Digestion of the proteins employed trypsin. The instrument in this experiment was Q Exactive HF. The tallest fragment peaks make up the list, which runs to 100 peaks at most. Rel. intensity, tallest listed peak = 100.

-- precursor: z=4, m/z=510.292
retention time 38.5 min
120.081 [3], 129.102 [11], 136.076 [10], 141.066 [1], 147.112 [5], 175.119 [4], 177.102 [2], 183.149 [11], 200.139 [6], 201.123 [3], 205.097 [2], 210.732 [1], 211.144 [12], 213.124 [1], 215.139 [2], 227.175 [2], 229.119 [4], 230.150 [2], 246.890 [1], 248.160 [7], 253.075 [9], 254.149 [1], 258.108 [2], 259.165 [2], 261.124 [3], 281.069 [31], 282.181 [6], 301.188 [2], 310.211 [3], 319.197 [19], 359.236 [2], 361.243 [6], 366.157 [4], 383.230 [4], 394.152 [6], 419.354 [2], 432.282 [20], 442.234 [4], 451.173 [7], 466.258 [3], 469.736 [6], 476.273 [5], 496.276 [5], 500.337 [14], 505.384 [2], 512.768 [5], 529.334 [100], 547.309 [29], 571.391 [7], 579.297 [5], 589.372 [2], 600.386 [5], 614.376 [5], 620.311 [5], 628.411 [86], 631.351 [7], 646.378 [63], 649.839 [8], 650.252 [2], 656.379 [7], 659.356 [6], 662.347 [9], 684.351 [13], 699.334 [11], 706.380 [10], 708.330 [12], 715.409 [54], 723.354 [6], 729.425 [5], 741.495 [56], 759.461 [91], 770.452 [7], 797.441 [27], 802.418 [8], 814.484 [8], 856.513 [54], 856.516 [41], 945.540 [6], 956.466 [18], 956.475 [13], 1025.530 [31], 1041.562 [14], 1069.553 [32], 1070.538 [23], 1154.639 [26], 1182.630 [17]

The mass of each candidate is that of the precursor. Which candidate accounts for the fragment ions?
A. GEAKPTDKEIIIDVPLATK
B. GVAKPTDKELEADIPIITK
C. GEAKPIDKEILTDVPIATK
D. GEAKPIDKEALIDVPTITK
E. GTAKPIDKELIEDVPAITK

A, which is GEAKPTDKEIIIDVPLATK.

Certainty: 99%
Ions assigned: 129.102 [y1-18], 147.112 [y1], 230.150 [y2-18], 248.160 [y2], 258.108 [b3], 282.181 [int PLA], 301.188 [y3-18], 310.211 [int VPL], 319.197 [y3], 383.230 [int PLAT], 432.282 [y4], 469.736 [b9-18^2], 529.334 [y5], 631.351 [b18^3], 684.351 [int PTDKEI], 699.334 [b7], 856.513 [y8], 956.466 [b9], 1041.562 [a10], 1069.553 [b10], 1154.639 [a11], 1182.630 [b11]